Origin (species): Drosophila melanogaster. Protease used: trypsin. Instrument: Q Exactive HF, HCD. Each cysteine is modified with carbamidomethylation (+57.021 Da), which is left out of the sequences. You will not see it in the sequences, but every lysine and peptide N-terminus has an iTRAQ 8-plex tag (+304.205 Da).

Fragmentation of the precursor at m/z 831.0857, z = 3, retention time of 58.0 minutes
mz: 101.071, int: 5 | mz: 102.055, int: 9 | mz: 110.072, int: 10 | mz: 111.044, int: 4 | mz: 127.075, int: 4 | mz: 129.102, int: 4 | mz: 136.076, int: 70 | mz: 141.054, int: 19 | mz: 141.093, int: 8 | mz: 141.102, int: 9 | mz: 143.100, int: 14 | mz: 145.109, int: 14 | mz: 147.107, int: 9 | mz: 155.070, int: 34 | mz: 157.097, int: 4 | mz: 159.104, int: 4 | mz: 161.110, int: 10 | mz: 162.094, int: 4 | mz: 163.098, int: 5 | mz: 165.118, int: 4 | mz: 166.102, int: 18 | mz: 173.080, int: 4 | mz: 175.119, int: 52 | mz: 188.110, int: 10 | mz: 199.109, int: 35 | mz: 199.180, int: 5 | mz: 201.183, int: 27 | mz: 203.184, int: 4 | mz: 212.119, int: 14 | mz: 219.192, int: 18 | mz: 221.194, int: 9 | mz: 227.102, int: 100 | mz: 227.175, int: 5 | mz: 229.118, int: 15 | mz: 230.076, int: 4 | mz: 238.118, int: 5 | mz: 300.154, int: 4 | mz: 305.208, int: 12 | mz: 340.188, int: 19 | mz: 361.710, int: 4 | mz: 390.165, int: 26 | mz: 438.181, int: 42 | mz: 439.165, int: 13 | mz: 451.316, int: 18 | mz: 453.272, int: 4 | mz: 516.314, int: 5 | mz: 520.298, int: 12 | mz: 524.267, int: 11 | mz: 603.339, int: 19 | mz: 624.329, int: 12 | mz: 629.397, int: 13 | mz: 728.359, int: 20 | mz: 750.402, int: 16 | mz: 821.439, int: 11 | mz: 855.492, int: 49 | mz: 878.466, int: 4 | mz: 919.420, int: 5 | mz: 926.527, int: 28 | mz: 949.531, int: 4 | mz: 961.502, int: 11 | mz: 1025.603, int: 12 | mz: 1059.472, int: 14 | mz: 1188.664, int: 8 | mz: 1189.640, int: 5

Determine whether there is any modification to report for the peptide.
Yes, record phosphorylation on T3.

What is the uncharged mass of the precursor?
Result 2490.235 Da; calc: (m/z − 1.00728) × 3.

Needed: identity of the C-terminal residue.
Arginine [R].

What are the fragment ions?
175.119 (y(1)) | 516.314 (y(4)) | 629.397 (y(5)) | 855.492 (y(7)) | 926.527 (y(8)) | 1025.603 (y(9)) | 1188.664 (y(10)) | 520.298 (b(2)) | 919.420 (b(5)) | 603.339 (b(3)-98) | 750.402 (b(4)-98) | 821.439 (b(5)-98) | 878.466 (b(6)-98) | 1059.472 (b(7)-18) | 340.188 (internal PEI) | 390.165 (internal PEY) | 453.272 (internal PEII) | 102.055 (imm. E) | 136.076 (imm. Y)

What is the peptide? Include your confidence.
1. TNT[Phospho]FAGTPEYVAPEIILDR (confidence 0.95)

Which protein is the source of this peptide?
cGMP-dependent protein kinase (Dmel\CG4839, Q9VL34), residues 847 to 865.

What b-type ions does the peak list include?
b2 and b5.